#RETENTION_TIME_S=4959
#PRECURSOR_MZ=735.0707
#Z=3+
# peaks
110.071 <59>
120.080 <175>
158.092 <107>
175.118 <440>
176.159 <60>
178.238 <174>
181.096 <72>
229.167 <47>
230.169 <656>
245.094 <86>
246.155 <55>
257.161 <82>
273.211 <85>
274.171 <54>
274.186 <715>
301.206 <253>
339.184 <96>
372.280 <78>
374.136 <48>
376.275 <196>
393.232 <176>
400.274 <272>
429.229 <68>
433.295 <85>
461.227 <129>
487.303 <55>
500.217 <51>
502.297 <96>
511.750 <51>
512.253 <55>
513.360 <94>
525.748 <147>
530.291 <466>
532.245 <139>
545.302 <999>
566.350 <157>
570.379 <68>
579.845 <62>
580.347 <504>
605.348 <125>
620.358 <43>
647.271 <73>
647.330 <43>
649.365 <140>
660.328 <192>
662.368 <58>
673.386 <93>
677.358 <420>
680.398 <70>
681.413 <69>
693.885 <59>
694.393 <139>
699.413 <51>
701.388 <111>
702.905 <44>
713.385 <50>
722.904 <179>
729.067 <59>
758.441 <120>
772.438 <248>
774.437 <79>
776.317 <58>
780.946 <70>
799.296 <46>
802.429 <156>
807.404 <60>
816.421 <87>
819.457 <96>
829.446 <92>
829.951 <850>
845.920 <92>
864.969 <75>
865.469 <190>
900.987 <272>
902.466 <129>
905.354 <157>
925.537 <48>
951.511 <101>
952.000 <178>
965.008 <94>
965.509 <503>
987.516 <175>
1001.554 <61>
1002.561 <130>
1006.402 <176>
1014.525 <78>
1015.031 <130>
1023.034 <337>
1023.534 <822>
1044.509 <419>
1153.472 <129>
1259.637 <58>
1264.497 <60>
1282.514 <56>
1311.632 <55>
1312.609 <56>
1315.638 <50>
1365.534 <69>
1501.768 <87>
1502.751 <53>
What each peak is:
175.118  y1
274.186  y2
545.302  y5
660.328  y6
816.421  y8
1044.509  y10
701.388  y11++
845.920  y13++
902.466  y14++
952.000  y15++
301.206  b1
400.274  b2
513.360  b3
673.386  b4
802.429  b5
580.347  b6++
694.393  b8++
722.904  b9++
772.438  b10++
829.951  b11++
865.469  b12++
900.987  b13++
965.509  b14++
158.092  y1-NH3
257.161  y2-NH3
620.358  b7-NH3++
273.211  a1
372.280  a2
774.437  a5
729.067  prec-H2O+++
487.303  internal-EK(tmt)
500.217  internal-PMGVN(deam)
230.169  whole tag
Plausible peptides:
- (tmt)-AVLC(cam)EK(tmt)PMGVN(deam)AAEVR, 99%
PTMs: a TMT 6/10/11-plex tag on the N-terminus, carbamidomethylation on C4, a TMT 6/10/11-plex tag on K6 and deamidation on N11 | Elemental formula: C89[13C]8H165N23[15N]2O28S2 | Theoretical neutral mass: 2202.1906 Da | Organism: Felis catus | Measured neutral mass: 2202.190 Da | Residues the ladder does not order: P7-M8

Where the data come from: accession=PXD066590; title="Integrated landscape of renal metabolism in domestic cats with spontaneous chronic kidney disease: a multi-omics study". Taxon: Felis catus. Recorded for this sample: material: kidney cortex. Proteins were proteolysed with trypsin. Acquisition instrument: Orbitrap Fusion Lumos.